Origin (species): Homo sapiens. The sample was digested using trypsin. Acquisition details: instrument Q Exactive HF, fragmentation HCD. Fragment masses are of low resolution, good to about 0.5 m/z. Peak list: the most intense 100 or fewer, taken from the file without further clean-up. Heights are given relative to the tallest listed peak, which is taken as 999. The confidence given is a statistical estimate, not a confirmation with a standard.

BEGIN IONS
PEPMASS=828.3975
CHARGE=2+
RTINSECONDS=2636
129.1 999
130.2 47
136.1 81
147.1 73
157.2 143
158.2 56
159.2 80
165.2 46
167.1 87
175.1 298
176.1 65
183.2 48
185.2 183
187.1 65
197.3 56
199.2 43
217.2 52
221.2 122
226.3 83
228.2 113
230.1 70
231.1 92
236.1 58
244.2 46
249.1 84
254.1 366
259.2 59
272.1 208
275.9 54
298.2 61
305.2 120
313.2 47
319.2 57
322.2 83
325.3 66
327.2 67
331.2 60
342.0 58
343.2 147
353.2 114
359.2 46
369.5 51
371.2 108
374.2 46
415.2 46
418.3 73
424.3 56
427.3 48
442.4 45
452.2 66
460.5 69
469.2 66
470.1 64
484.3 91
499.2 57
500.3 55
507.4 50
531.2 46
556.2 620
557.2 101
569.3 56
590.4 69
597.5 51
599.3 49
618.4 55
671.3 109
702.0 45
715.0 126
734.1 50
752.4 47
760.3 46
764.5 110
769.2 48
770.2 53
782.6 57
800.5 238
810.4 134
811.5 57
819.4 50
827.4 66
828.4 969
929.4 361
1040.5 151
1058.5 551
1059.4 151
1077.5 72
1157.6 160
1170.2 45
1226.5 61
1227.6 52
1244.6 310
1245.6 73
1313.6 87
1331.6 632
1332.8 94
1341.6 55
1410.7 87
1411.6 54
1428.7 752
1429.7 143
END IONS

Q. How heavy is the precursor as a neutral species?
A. 1654.780 Da, from (m/z − 1.00728) × 2.

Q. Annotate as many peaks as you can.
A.
  157.2 y1-H2O
  175.1 y1
  228.2 b2
  305.2 y2-NH3
  322.2 y2
  325.3 b3
  452.2 y3-NH3
  469.2 y3
  499.2 b5
  556.2 y4
  557.2 y4 13C
  671.3 y5
  715.0 y12++
  800.5 y6
  929.4 y7
  1040.5 y8-H2O
  1058.5 y8
  1059.4 y8 13C
  1157.6 y9
  1226.5 y10-H2O
  1227.6 y10-H2O 13C
  1244.6 y10
  1245.6 y10 13C
  1313.6 y11-H2O
  1331.6 y11
  1332.8 y11 13C
  1410.7 y12-H2O
  1428.7 y12
  1429.7 y12 13C

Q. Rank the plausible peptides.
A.
  VKPSSVEEEDSFFR (very strong)

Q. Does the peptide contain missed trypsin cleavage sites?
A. No missed cleavages.

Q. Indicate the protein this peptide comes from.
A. AF4/FMR2 family member 4 (AFF4, Q9UHB7), residues 676 to 689.